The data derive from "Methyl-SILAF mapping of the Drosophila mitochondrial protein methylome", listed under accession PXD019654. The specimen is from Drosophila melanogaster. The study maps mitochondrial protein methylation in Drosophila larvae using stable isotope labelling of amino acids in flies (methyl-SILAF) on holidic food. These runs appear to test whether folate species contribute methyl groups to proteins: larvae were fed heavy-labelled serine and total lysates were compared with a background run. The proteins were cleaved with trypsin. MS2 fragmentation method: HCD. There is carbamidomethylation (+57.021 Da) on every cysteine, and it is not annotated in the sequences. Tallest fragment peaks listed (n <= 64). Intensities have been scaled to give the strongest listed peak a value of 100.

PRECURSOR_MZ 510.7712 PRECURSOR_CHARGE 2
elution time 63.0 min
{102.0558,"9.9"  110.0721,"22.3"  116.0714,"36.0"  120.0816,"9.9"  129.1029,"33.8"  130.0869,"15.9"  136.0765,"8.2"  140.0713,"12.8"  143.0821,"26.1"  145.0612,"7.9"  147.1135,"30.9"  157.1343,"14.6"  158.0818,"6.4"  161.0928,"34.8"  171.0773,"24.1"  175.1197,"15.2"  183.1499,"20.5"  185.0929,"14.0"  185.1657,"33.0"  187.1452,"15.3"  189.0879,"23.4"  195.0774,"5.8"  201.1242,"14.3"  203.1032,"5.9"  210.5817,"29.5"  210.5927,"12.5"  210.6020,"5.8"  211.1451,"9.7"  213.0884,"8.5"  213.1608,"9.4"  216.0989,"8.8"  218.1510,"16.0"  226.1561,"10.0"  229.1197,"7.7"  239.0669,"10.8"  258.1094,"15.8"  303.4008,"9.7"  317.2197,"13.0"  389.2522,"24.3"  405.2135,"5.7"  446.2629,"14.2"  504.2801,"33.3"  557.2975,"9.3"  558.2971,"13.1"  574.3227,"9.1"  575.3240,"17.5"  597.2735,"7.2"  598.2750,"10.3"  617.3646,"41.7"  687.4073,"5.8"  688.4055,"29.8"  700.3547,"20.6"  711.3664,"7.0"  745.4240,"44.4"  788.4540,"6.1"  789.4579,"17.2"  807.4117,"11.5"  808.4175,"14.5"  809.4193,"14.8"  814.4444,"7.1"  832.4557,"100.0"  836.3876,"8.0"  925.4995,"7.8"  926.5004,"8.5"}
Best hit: STSGAIDTLR
Confidence: 0.99
PTMs: none
Molecular formula: C41H73N13O17
Mass error: +3.0 ppm
Intensity explained: 37%
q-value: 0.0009
Protein: Ribosome-recycling factor, mitochondrial (mRRF1, Q8T0M6)
Protein positions: 103-112
Species: Drosophila melanogaster
Measured neutral mass: 1019.528 Da
Order not fixed by the main ion series: S1-T2, T8-L9
Matched peaks:
| m/z | ion |
|---|---|
| 161.0928 | a2 |
| 171.0773 | b2-H2O |
| 175.1197 | y1 |
| 189.0879 | b2 |
| 216.0989 | internal SGA |
| 258.1094 | b3-H2O |
| 389.2522 | y3 |
| 504.2801 | y4 |
| 617.3646 | y5 |
| 688.4055 | y6 |
| 745.4240 | y7 |
| 814.4444 | y8-H2O |
| 832.4557 | y8 |